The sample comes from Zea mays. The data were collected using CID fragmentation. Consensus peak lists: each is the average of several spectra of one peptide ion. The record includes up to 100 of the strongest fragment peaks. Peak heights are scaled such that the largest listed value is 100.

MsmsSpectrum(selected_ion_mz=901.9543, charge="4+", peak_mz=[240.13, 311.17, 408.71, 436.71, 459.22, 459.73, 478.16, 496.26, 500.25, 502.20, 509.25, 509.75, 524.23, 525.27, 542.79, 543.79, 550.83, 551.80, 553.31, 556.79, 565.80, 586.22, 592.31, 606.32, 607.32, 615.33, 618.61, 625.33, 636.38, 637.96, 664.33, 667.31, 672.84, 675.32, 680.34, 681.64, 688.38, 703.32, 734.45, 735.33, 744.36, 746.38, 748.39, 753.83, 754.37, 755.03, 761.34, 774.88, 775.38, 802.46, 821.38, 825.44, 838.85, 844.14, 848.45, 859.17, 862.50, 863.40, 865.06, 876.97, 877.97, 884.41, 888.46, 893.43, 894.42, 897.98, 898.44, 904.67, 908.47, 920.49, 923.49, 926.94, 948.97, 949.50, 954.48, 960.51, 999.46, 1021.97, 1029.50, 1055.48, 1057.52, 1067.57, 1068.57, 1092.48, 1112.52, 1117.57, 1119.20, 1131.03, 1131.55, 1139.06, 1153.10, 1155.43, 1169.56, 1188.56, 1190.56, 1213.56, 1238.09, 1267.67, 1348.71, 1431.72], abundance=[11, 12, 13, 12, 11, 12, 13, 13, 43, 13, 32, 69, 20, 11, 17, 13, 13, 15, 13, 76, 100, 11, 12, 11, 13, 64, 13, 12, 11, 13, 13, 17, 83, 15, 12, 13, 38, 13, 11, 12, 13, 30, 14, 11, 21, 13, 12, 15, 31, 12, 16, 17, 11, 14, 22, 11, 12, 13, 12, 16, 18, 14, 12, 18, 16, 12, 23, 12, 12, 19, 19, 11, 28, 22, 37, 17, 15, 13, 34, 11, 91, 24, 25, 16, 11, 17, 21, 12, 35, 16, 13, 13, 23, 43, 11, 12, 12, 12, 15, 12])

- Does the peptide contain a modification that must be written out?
  Yes. Modification(s): carbamidomethylation on C15.

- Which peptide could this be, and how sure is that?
  HINELHATTLVDFGC(cam)GSGSLLDSLLEHPTTLEK - 99%

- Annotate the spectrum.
  y6 (688.38), y7 (825.44), y8 (954.48), y9 (1067.57), y11 (1267.67), y13^2+ (748.39), y15^2+ (848.45), y16^2+ (876.97), y17^2+ (920.49), y18^2+ (948.97), y20^2+ (1057.52), y21^2+ (1131.03), y21^3+ (754.37), y22^2+ (1188.56), y23^2+ (1238.09), y24^3+ (863.40), b5 (607.32), b6 (744.36), b9^2+ (509.25), b10^2+ (565.80), b11^2+ (615.33), b12^2+ (672.84), b13^2+ (746.38), b14^2+ (774.88), b17^2+ (926.94), b20^2+ (1055.48), b22^2+ (1169.56), b25^3+ (884.41), y9-18^2+ (525.27), y11-18^2+ (625.33), b8-18 (898.44), b9-18 (999.46), b9-18^2+ (500.25), b10-18^2+ (556.79), b11-18^2+ (606.32), b12-17^2+ (664.33), y9 13C (1068.57)